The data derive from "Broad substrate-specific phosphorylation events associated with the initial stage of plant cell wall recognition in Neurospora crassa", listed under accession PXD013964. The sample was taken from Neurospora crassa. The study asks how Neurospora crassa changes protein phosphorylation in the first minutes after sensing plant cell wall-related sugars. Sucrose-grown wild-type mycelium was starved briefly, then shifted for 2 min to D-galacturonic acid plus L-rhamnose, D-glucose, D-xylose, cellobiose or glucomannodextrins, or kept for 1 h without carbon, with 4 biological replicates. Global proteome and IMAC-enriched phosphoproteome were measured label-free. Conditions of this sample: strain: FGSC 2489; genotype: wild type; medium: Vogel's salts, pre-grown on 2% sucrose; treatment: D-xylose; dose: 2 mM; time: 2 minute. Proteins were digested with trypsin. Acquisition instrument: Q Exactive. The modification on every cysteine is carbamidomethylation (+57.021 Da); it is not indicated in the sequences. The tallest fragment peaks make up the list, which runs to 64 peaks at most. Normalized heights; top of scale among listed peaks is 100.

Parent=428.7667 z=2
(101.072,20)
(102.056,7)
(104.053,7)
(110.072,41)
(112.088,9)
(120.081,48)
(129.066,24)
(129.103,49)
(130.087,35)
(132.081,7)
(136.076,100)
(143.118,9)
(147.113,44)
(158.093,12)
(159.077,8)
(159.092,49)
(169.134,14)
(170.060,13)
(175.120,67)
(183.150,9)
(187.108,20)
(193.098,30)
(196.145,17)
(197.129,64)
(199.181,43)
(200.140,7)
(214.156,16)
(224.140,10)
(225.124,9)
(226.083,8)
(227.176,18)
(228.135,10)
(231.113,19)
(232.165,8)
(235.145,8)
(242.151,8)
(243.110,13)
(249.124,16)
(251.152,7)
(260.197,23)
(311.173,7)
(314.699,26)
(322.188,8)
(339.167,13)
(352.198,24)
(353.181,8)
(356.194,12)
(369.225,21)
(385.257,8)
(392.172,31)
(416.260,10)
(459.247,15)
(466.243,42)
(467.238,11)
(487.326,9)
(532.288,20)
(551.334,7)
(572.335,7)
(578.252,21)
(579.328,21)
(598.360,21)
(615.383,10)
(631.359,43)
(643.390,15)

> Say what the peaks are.
a1: 101.072
y1-H2O: 129.103
y1-NH3: 130.087
y1: 147.113
a2: 214.156
b2-H2O: 224.140
b2-NH3: 225.124
b2: 242.151
y2: 260.197
b3-H2O: 352.198
b3-NH3: 353.181
int. IQN: 356.194
b4-H2O: 466.243
y4: 487.326
b5-H2O: 579.328
y5-NH3: 598.360
y5: 615.383

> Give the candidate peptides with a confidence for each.
QIQNLLK
Est. probability: 95%

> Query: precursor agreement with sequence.
Calculated m/z 428.7662 implies an error of +1.2 ppm.

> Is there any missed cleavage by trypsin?
There are none.

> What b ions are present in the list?
b2.

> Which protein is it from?
Vacuolar protein-sorting-associated protein 46 (NCU01854, V5IP73), residues 40 to 46.